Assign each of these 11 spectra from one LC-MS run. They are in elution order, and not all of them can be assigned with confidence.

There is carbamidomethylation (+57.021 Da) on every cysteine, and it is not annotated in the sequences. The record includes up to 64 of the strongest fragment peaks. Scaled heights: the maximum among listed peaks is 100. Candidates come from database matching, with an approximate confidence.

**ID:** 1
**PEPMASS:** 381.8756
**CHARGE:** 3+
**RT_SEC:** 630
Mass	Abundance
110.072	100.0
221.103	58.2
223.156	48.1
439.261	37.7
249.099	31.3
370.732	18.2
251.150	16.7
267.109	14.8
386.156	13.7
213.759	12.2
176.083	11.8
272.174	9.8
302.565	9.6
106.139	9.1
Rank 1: EHHIAQRPR (probable, 90%)
Theoretical neutral mass: 1142.6057 Da
Precursor mass error: -0.7 ppm
Explained intensity: 74%
Fragment matches: imm. H 110.072 | int. HI-CO 223.156 | b2-H2O 249.099 | int. HI 251.150 | b2 267.109 | y2 272.174 | y6^2 370.732 | b3-H2O 386.156 | y7^2 439.261

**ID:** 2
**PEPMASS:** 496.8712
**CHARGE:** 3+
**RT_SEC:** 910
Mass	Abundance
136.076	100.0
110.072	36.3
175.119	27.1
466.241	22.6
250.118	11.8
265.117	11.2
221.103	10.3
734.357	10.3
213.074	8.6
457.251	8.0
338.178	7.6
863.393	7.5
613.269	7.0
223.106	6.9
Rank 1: NYM[Oxidation]HEGQM[Oxidation]QYR (probable, 90%)
Theoretical neutral mass: 1487.5922 Da
Precursor mass error: -0.3 ppm
Explained intensity: 81%
Fragment matches: imm. H 110.072 | imm. Y 136.076 | y1 175.119 | a2 250.118 | y2 338.178 | y3 466.241 | y4 613.269 | y6-CH4SO 734.357

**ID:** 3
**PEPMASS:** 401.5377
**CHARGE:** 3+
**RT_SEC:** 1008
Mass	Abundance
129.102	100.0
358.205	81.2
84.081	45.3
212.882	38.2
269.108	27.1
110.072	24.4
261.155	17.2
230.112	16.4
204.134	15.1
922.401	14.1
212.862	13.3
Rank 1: MHGEYKVPGGK (probable, 90%)
Theoretical neutral mass: 1201.5914 Da
Precursor mass error: -0.1 ppm
Explained intensity: 79%
Fragment matches: imm. K-NH3 84.081 | imm. H 110.072 | y1-H2O 129.102 | y2 204.134 | y3 261.155 | b2 269.108 | y4 358.205

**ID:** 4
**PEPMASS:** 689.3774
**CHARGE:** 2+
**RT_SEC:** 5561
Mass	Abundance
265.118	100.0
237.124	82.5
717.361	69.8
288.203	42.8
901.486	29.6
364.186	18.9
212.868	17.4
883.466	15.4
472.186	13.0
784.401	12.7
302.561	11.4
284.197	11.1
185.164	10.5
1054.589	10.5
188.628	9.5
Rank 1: TYVIALPCVDVK (probable, 90%)
Theoretical neutral mass: 1376.7374 Da
Precursor mass error: +2.1 ppm
Explained intensity: 75%
Fragment matches: a2 237.124 | b2 265.118 | int. VIA 284.197 | b3 364.186 | int. PCVD 472.186 | y6 717.361 | y8-H2O 883.466 | y8 901.486

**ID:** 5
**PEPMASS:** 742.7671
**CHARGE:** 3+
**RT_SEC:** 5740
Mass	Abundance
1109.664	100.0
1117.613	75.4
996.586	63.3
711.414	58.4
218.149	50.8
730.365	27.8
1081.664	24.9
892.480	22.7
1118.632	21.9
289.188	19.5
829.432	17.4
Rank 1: IRGEIAALTALPKDELFVAAK (probable, 90%)
Theoretical neutral mass: 2225.2784 Da
Precursor mass error: +0.5 ppm
Explained intensity: 86%
Fragment matches: y2 218.149 | y3 289.188 | b7 711.414 | y8 892.480 | b10 996.586 | a11 1081.664 | b11 1109.664 | y10 1117.613

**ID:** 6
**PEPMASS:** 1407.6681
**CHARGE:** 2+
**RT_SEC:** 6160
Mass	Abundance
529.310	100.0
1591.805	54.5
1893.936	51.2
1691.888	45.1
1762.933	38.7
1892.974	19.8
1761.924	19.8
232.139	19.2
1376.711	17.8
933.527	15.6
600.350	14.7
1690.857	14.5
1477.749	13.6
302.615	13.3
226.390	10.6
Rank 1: AAYDDADTVMAVNTSGGEIGYLAPTVGR (probable, 90%)
Theoretical neutral mass: 2813.3178 Da
Precursor mass error: +1.4 ppm
Explained intensity: 73%
Fragment matches: y2 232.139 | y5 529.310 | y6 600.350 | y9 933.527 | y14 1376.711 | y15 1477.749 | y16 1591.805 | y17 1690.857 | y18 1761.924 | y18 iso1 1762.933 | y19 1892.974

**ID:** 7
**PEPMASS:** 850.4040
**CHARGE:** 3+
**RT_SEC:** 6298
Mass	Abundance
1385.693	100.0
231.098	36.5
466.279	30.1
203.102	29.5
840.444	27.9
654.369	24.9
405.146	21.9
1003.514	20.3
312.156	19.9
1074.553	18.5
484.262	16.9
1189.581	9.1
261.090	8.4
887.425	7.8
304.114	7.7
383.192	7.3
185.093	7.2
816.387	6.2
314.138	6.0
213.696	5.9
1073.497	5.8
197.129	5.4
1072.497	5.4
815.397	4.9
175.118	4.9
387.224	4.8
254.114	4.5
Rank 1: TETDSLGSMEIPVDAYWGIHTAR (probable, 90%)
Theoretical neutral mass: 2548.1904 Da
Precursor mass error: -0.1 ppm
Explained intensity: 82%
Fragment matches: y1 175.118 | int. PV 197.129 | a2 203.102 | b2 231.098 | int. ME 261.090 | int. TDS 304.114 | int. PVD 312.156 | b3-H2O 314.138 | int. PVDA 383.192 | int. GSME 405.146 | y4 484.262 | y6 654.369 | y7 840.444 | y8 1003.514 | y9 1074.553 | y10 1189.581 | y12 1385.693

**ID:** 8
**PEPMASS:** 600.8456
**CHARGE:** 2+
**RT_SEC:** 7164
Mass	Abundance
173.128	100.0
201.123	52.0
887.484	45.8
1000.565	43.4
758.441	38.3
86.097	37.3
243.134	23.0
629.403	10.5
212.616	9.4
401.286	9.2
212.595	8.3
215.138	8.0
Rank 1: SLLEELDLLR (confident, 99%)
Theoretical neutral mass: 1199.6762 Da
Precursor mass error: +0.4 ppm
Explained intensity: 95%
Fragment matches: imm. L/I 86.097 | a2 173.128 | b2 201.123 | int. LE-CO 215.138 | int. LE 243.134 | y3 401.286 | y5 629.403 | y6 758.441 | y7 887.484 | y8 1000.565

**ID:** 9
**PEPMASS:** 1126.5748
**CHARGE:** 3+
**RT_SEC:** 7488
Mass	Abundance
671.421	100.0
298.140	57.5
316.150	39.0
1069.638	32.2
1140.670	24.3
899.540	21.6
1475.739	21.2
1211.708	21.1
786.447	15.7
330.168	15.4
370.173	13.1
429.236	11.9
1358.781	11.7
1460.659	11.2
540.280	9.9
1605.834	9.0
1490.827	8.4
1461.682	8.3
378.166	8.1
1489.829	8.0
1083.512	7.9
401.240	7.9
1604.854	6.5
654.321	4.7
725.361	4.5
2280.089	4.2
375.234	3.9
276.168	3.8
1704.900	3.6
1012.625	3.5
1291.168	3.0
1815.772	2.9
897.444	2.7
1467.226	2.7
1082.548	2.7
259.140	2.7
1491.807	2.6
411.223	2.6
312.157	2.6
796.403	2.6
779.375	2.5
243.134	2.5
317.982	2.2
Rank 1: VSELPSGQGLNAATGEYVDMFAAGIIDPAKVTR (probable, 90%)
Theoretical neutral mass: 3376.6973 Da
Precursor mass error: +1.6 ppm
Explained intensity: 82%
Fragment matches: int. EL 243.134 | y2-NH3 259.140 | y2 276.168 | b3-H2O 298.140 | int. SEL-H2O 312.157 | b3 316.150 | int. SEL 330.168 | int. PSGQ 370.173 | y3 375.234 | int. YVD 378.166 | a4 401.240 | b4-H2O 411.223 | b4 429.236 | int. PSGQGL 540.280 | y6 671.421 | y7 786.447 | y8 899.540 | y9 1012.625 | y10 1069.638 | b11 1082.548 | y11 1140.670 | y12 1211.708 | y13 1358.781 | y14 1489.829 | y14 iso1 1490.827 | y15 1604.854

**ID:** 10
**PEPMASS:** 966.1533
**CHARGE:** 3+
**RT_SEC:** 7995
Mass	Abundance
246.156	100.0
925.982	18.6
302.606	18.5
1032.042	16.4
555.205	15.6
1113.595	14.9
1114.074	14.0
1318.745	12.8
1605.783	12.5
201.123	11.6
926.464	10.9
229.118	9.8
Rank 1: VEDNGGVYIVPAFSGLFAPYWRPDAR (possible, 60%)
Fragment matches: a2 201.123 | b2 229.118 | y2 246.156 | b6-NH3 555.205 | y16^2 925.982 | y18^2 1032.042 | y19^2 1113.595

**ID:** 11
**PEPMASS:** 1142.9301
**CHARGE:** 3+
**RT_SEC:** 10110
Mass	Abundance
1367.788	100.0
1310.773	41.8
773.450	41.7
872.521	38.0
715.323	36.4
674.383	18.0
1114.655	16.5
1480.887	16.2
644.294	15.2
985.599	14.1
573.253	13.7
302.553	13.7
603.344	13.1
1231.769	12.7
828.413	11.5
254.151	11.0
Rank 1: ADVTDAAALDAAFTEVEQQLGPVEIVVANAGITK (probable, 90%)
Theoretical neutral mass: 3425.7566 Da
Precursor mass error: +3.5 ppm
Explained intensity: 94%
Fragment matches: int. GPV 254.151 | b6 573.253 | y6 603.344 | b7 644.294 | y7 674.383 | b8 715.323 | y8 773.450 | b9 828.413 | y9 872.521 | y10 985.599 | y11 1114.655 | y13 1310.773 | y14 1367.788 | y15 1480.887

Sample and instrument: In terms of species, the sample is from Microbacterium sp. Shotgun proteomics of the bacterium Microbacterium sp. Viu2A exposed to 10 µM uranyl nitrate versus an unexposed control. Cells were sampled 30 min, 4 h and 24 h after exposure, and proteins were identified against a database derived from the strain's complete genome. The sample: strain: Viu2A. Enzymatic digestion was performed using trypsin. The experiment used Q Exactive HF as its mass spectrometer.